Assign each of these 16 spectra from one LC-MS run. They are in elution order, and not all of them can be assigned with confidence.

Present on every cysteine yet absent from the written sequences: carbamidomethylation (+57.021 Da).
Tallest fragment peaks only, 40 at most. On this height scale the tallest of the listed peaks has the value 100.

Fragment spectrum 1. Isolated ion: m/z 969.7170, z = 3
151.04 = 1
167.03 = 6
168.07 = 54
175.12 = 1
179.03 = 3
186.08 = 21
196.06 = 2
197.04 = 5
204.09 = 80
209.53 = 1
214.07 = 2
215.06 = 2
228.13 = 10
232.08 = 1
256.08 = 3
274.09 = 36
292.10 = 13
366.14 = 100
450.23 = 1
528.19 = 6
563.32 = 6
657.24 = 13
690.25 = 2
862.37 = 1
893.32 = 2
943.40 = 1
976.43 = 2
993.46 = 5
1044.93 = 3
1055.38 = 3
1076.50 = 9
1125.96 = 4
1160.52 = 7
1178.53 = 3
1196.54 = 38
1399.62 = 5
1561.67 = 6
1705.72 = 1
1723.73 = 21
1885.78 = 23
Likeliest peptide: N(+1913.68)NSDISSTR
How sure: highly likely, 90%
Competing matches: n/a
Mods: an N-glycan of composition HexNAc4Hex5NeuAc1 on N1
Labelled peaks:
mz,ion
175.12,y1
450.23,y4
563.32,y5
168.07,oxonium HexNAc-2H2O
186.08,oxonium HexNAc-H2O
204.09,oxonium HexNAc
274.09,oxonium NeuAc-H2O
292.10,oxonium NeuAc
366.14,oxonium HexHexNAc
528.19,oxonium Hex2HexNAc
657.24,oxonium HexHexNAcNeuAc
862.37,Y4++
943.40,Y5++
993.46,Y0
1196.54,Y1
1399.62,Y2
1561.67,Y3
1723.73,Y4
1885.78,Y5

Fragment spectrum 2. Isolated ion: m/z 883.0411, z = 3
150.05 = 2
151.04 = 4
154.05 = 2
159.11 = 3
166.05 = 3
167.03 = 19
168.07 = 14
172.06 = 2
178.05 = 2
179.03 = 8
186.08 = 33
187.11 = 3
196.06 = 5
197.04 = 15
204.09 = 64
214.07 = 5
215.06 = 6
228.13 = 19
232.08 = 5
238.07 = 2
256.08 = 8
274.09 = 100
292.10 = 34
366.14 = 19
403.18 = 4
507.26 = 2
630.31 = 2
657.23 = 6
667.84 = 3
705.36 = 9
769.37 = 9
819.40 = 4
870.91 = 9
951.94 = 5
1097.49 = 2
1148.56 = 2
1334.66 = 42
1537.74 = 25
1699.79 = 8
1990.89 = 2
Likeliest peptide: SVSEINPTTQMK, carrying O-linked sugar of composition HexNAc2Hex2NeuAc2 (+1312.455 Da) at an undetermined site
How sure: highly likely, 90%
Competing matches: n/a
Labelled peaks:
mz,ion
507.26,y4
705.36,y6
819.40,y7
1148.56,y10
187.11,b2
403.18,b4
630.31,b6
159.11,a2
168.07,oxonium HexNAc-2H2O
186.08,oxonium HexNAc-H2O
204.09,oxonium HexNAc
274.09,oxonium NeuAc-H2O
292.10,oxonium NeuAc
366.14,oxonium HexHexNAc
657.23,oxonium HexHexNAcNeuAc
667.84,Y0++
769.37,Y1++
1334.66,Y0
1537.74,Y1
228.13,internal IN

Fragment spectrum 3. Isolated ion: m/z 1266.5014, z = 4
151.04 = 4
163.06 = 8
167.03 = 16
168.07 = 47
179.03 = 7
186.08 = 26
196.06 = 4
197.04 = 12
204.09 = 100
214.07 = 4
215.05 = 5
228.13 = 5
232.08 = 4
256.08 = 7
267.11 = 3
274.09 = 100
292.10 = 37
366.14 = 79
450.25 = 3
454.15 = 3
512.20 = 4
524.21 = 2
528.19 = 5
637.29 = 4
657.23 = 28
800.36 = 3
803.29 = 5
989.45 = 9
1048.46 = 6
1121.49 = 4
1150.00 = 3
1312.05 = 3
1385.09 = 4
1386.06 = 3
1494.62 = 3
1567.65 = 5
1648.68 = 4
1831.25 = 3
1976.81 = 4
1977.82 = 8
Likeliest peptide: EHEGAIYPDN(+3169.11)TTDFQR at M+1
How sure: highly likely, 90%
Competing matches: n/a
Mods: an N-glycan of composition HexNAc5Hex7Fuc1NeuAc3 on N10
Labelled peaks:
mz,ion
450.25,y3
267.11,b2
524.21,b5
637.29,b6
800.36,b7
168.07,oxonium HexNAc-2H2O
186.08,oxonium HexNAc-H2O
204.09,oxonium HexNAc
274.09,oxonium NeuAc-H2O
292.10,oxonium NeuAc
366.14,oxonium HexHexNAc
512.20,oxonium HexHexNAcFuc
528.19,oxonium Hex2HexNAc
657.23,oxonium HexHexNAcNeuAc
1048.46,Y1++
1121.49,Y1+Fuc++
1150.00,Y2++
1312.05,Y4++

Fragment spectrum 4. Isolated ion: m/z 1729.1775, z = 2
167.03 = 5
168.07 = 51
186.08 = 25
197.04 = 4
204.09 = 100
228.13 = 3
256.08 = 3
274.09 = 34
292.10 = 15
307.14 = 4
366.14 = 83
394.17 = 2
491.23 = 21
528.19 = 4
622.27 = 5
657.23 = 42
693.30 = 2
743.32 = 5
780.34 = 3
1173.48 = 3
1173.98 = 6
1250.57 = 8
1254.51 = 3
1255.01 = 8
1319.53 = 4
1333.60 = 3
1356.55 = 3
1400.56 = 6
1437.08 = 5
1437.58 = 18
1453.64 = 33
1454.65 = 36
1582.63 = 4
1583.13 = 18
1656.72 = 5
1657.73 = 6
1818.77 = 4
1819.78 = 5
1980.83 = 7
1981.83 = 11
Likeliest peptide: LGN(+2204.77)WSAMPSCK at M+2
How sure: highly likely, 90%
Competing matches: n/a
Mods: an N-glycan of composition HexNAc4Hex5NeuAc2 on N3
Labelled peaks:
mz,ion
307.14,y2
394.17,y3
491.23,y4
622.27,y5
693.30,y6
780.34,y7
743.32,b7-NH3
168.07,oxonium HexNAc-2H2O
186.08,oxonium HexNAc-H2O
204.09,oxonium HexNAc
274.09,oxonium NeuAc-H2O
292.10,oxonium NeuAc
366.14,oxonium HexHexNAc
528.19,oxonium Hex2HexNAc
657.23,oxonium HexHexNAcNeuAc
1250.57,Y0
1453.64,Y1
1656.72,Y2
1818.77,Y3
1980.83,Y4
1454.65,Y1 isotope
1657.73,Y2 isotope
1819.78,Y3 isotope
1981.83,Y4 isotope

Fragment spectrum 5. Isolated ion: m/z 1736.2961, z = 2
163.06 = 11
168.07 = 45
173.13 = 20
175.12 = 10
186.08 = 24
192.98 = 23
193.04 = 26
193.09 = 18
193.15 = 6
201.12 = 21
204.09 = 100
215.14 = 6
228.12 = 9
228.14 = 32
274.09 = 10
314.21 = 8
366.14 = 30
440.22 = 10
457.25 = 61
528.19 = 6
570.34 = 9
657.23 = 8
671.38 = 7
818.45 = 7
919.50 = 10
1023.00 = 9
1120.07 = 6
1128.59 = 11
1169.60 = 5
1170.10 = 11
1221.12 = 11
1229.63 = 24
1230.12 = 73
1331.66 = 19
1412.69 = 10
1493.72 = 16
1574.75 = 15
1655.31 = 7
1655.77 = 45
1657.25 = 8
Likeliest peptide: no peptide assigned

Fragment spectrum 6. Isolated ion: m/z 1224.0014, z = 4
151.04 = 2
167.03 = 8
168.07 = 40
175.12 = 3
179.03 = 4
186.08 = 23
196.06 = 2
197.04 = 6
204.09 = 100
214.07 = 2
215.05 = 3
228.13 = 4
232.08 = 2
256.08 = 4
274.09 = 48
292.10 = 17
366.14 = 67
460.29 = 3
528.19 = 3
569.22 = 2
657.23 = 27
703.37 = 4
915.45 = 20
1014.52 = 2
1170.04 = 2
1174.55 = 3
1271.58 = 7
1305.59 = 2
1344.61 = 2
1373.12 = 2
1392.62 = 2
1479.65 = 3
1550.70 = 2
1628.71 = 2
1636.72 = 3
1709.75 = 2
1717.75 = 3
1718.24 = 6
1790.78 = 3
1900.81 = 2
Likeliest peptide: GLTFQQN(+2553.91)ASSMCVPDQDTAIR
How sure: highly likely, 90%
Competing matches: n/a
Mods: an N-glycan of composition HexNAc5Hex5Fuc1NeuAc2 on N7
Labelled peaks:
mz,ion
175.12,y1
460.29,y4
703.37,y6
915.45,y8
1014.52,y9
1174.55,y10
1305.59,y11
1392.62,y12
1479.65,y13
1550.70,y14
1636.72,b15
168.07,oxonium HexNAc-2H2O
186.08,oxonium HexNAc-H2O
204.09,oxonium HexNAc
274.09,oxonium NeuAc-H2O
292.10,oxonium NeuAc
366.14,oxonium HexHexNAc
528.19,oxonium Hex2HexNAc
657.23,oxonium HexHexNAcNeuAc
1170.04,Y0++
1271.58,Y1++
1344.61,Y1+Fuc++
1373.12,Y2++

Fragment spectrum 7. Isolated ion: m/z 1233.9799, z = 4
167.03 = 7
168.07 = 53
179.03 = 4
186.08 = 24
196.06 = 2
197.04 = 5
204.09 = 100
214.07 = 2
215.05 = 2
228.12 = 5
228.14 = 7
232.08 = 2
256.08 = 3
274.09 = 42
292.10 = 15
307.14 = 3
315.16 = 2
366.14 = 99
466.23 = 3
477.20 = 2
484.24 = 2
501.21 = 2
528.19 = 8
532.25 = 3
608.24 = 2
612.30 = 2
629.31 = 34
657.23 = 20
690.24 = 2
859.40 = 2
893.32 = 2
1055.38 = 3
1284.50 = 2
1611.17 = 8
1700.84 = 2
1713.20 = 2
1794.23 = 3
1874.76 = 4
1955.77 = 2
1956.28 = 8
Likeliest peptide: SPYEMFGDEEVMCLNGN(+1913.68)WTEPPQCK at M+1
How sure: highly likely, 90%
Competing matches: n/a
Mods: an N-glycan of composition HexNAc4Hex5NeuAc1 on N17
Labelled peaks:
mz,ion
307.14,y2
532.25,y4
629.31,y5
315.16,y5++
859.40,y7
477.20,b4
608.24,b5
1284.50,b11
168.07,oxonium HexNAc-2H2O
186.08,oxonium HexNAc-H2O
204.09,oxonium HexNAc
274.09,oxonium NeuAc-H2O
292.10,oxonium NeuAc
366.14,oxonium HexHexNAc
528.19,oxonium Hex2HexNAc
657.23,oxonium HexHexNAcNeuAc
1611.17,Y1++
1874.76,Y4++

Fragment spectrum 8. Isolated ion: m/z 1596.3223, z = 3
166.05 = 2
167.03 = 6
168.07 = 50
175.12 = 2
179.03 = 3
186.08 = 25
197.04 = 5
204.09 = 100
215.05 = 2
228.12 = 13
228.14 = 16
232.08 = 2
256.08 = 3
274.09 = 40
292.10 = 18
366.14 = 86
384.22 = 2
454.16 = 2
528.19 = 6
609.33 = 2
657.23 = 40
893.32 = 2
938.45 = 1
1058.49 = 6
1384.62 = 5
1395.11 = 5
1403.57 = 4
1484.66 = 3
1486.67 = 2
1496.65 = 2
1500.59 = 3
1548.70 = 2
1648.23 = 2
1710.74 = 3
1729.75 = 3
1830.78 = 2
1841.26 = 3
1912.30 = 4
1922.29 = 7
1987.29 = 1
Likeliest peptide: unassigned

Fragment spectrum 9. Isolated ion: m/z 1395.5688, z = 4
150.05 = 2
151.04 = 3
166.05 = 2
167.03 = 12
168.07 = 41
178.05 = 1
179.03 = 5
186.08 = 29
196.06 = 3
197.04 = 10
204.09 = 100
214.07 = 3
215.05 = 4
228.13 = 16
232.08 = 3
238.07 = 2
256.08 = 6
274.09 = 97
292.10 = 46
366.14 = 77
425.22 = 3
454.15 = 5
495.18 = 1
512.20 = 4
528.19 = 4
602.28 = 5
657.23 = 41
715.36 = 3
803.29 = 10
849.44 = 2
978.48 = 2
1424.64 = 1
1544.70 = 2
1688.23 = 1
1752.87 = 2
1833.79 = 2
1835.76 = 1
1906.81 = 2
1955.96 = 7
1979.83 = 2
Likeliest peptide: unassigned

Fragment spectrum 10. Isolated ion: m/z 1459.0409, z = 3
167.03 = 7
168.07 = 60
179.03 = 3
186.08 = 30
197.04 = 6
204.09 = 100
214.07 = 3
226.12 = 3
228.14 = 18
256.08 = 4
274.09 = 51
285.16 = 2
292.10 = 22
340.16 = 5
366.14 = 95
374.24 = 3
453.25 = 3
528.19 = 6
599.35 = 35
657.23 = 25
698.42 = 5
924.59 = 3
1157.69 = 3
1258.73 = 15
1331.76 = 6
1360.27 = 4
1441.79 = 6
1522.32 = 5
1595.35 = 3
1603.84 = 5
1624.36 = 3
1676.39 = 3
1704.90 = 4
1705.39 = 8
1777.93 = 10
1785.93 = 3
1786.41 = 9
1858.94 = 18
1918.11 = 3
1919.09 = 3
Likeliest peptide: VGQLQLSHN(+2059.73)LSLVILVPQNLK at M+2
How sure: highly likely, 90%
Competing matches: n/a
Mods: an N-glycan of composition HexNAc4Hex5Fuc1NeuAc1 on N9
Labelled peaks:
mz,ion
374.24,y3
599.35,y5
698.42,y6
924.59,y8
285.16,b3
168.07,oxonium HexNAc-2H2O
186.08,oxonium HexNAc-H2O
204.09,oxonium HexNAc
274.09,oxonium NeuAc-H2O
292.10,oxonium NeuAc
366.14,oxonium HexHexNAc
528.19,oxonium Hex2HexNAc
657.23,oxonium HexHexNAcNeuAc
1258.73,Y1++
1331.76,Y1+Fuc++
1360.27,Y2++
1522.32,Y4++
226.12,internal PQ
228.14,internal NL
340.16,internal PQN
453.25,internal PQNL

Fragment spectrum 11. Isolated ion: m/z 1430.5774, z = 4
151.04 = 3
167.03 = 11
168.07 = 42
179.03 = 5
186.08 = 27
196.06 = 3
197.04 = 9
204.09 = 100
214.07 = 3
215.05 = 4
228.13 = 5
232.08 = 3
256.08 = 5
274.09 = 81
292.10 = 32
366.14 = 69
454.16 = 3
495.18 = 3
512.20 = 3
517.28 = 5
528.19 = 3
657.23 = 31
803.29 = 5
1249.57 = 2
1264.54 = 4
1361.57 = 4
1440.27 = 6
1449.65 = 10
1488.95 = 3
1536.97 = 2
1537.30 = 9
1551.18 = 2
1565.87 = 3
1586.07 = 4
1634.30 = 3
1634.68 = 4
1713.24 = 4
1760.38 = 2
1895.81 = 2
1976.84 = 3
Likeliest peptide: no reliable match

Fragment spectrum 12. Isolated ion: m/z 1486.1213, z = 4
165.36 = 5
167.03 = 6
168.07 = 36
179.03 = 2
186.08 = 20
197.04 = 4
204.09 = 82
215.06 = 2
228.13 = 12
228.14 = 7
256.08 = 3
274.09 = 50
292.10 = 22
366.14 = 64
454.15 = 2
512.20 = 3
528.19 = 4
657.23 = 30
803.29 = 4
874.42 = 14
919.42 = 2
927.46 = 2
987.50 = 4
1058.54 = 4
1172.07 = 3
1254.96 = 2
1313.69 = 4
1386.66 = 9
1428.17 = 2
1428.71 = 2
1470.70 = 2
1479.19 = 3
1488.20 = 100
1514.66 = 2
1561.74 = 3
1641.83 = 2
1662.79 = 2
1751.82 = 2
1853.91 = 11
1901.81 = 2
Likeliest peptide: N(+3169.11)ISDGFDGIPDNVDAALALPAHSYSGR
How sure: highly likely, 90%
Competing matches: n/a
Mods: an N-glycan of composition HexNAc5Hex7Fuc1NeuAc3 on N1
Labelled peaks:
mz,ion
874.42,y8
987.50,y9
1058.54,y10
1313.69,y13
1428.71,y14
1641.83,y16
1853.91,y18
927.46,y18++
1172.07,y23++
919.42,b9
168.07,oxonium HexNAc-2H2O
186.08,oxonium HexNAc-H2O
204.09,oxonium HexNAc
274.09,oxonium NeuAc-H2O
292.10,oxonium NeuAc
366.14,oxonium HexHexNAc
512.20,oxonium HexHexNAcFuc
528.19,oxonium Hex2HexNAc
657.23,oxonium HexHexNAcNeuAc
1386.66,Y0++
1488.20,Y1++
1662.79,Y2+Fuc++

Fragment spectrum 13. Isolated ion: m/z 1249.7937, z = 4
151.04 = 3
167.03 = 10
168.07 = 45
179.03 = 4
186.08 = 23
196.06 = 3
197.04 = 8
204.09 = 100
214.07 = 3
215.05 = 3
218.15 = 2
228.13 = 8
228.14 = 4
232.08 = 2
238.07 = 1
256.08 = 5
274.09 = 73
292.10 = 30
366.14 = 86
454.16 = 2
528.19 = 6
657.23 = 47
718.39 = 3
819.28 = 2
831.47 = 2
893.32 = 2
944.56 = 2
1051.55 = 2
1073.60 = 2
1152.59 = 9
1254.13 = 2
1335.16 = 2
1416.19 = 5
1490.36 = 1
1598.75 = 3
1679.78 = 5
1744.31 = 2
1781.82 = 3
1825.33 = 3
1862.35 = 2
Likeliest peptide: VLSNNSDANLELINTWVAK with an N-glycan of about 2895 Da, composition not settled
How sure: highly likely, 90%
Competing matches: n/a
Labelled peaks:
mz,ion
218.15,y2
718.39,y6
831.47,y7
944.56,y8
1073.60,y9
168.07,oxonium HexNAc-2H2O
186.08,oxonium HexNAc-H2O
204.09,oxonium HexNAc
274.09,oxonium NeuAc-H2O
292.10,oxonium NeuAc
366.14,oxonium HexHexNAc
528.19,oxonium Hex2HexNAc
657.23,oxonium HexHexNAcNeuAc
1152.59,Y1++
1254.13,Y2++
1335.16,Y3++
1416.19,Y4++

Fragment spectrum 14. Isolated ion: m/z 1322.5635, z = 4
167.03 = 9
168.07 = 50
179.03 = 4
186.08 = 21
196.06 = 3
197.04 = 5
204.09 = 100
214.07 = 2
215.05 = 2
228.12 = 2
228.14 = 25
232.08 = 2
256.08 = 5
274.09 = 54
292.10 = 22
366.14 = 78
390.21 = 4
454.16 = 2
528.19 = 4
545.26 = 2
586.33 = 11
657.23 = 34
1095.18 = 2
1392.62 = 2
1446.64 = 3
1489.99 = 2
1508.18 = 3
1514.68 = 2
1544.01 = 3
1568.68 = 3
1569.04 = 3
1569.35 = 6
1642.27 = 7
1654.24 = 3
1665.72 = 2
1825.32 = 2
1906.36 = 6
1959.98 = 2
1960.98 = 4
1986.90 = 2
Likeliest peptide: no peptide assigned

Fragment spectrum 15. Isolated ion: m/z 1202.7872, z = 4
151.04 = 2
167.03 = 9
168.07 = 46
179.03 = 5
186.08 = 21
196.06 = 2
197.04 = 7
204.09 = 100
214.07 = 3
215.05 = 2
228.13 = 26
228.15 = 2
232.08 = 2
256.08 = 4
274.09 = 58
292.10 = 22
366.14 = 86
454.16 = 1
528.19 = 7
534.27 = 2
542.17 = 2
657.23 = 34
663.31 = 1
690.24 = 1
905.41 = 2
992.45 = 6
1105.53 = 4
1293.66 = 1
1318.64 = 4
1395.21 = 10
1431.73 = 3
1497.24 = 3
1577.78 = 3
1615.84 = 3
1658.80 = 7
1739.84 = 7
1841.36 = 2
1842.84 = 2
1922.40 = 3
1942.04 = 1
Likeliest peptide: GTGNDTVLNVALLNVISNQECNIK, glycosylated (about 2222 Da of glycan, composition uncertain)
How sure: highly likely, 90%
Competing matches: n/a
Labelled peaks:
mz,ion
534.27,y4
663.31,y5
905.41,y7
992.45,y8
1105.53,y9
1318.64,y11
1431.73,y12
1615.84,y14
1942.04,y17
168.07,oxonium HexNAc-2H2O
186.08,oxonium HexNAc-H2O
204.09,oxonium HexNAc
274.09,oxonium NeuAc-H2O
292.10,oxonium NeuAc
366.14,oxonium HexHexNAc
528.19,oxonium Hex2HexNAc
657.23,oxonium HexHexNAcNeuAc
1293.66,Y0++
1395.21,Y1++
1577.78,Y3++
1658.80,Y4++
1739.84,Y5++

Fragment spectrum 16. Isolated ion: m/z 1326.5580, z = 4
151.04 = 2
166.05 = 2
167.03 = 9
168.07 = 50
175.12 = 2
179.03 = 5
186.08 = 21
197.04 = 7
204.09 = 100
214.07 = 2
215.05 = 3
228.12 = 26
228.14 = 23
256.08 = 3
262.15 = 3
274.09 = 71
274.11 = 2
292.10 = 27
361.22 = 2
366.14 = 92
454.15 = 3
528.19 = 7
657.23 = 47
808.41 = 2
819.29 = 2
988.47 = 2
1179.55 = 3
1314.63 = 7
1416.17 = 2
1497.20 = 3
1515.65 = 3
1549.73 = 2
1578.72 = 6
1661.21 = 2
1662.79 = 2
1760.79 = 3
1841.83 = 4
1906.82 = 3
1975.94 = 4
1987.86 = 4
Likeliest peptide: M(+15.99)LNTSSLLEQLNEQFNWVSR carrying about 2878 Da of N-glycan of unsettled composition
How sure: highly likely, 90%
Competing matches: n/a
Labelled peaks:
mz,ion
175.12,y1
262.15,y2
361.22,y3
808.41,y6
1179.55,y9
1549.73,y12
988.47,b9-NH3
168.07,oxonium HexNAc-2H2O
186.08,oxonium HexNAc-H2O
204.09,oxonium HexNAc
274.09,oxonium NeuAc-H2O
292.10,oxonium NeuAc
366.14,oxonium HexHexNAc
528.19,oxonium Hex2HexNAc
657.23,oxonium HexHexNAcNeuAc
1314.63,Y1++
1416.17,Y2++
1497.20,Y3++

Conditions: Enzyme: trypsin. The fragments were produced by HCD.